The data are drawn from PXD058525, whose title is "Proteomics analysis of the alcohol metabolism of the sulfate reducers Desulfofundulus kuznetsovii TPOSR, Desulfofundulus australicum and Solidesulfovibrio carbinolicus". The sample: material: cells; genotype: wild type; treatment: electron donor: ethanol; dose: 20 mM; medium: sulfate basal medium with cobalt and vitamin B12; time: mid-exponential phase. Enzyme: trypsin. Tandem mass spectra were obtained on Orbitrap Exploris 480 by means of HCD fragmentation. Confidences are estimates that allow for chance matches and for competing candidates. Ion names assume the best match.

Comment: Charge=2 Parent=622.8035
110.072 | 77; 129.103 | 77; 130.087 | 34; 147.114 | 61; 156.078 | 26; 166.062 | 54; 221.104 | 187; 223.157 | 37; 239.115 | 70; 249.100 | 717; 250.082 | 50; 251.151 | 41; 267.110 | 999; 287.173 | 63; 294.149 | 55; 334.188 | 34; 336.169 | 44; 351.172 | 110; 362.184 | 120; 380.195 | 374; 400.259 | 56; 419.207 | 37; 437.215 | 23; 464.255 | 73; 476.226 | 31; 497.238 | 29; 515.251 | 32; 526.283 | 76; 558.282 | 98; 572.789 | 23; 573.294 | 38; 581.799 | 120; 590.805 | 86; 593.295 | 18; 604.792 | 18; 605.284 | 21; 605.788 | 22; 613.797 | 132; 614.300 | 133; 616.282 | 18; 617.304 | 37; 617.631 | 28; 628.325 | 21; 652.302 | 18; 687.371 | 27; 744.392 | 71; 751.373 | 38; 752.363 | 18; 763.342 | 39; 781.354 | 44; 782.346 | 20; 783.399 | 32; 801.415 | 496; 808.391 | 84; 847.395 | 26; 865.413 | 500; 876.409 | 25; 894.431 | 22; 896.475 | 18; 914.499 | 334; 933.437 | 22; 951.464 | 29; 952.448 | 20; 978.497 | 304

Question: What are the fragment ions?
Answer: H immonium (110.072) | y1-H2O (129.103) | y1-NH3 (130.087) | y1 (147.114) | internal HI-CO (223.157) | a2 (239.115) | b2-H2O (249.100) | internal HI (251.151) | b2 (267.110) | y3-CH4SO (287.173) | y2 (294.149) | y3 (351.172) | b3-H2O (362.184) | b3 (380.195) | y4-CH4SO (400.259) | b4-H2O (419.207) | b4 (437.215) | y4 (464.255) | b10(2+) (476.226) | y11-CH4SO(2+) (526.283) | y11(2+) (558.282) | prec-CH4SO(2+) (590.805) | y5 (593.295) | prec-H2O(2+) (613.797) | prec-NH3(2+) (614.300) | b7 (652.302) | y7-CH4SO (687.371) | y8-CH4SO (744.392) | y7 (751.373) | b8-H2O (763.342) | b8 (781.354) | y9-CH4SO (801.415) | y8 (808.391) | y9-H2O (847.395) | y9 (865.413) | b9 (894.431) | y10-CH4SO (914.499) | b10-H2O (933.437) | b10 (951.464) | y10 (978.497)

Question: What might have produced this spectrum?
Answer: EHIGGGTELGM(ox)K 99%

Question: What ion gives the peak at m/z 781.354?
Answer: The peak at m/z 781.354 is b8: the first 8 residues (EHIGGGTE), charge 1+.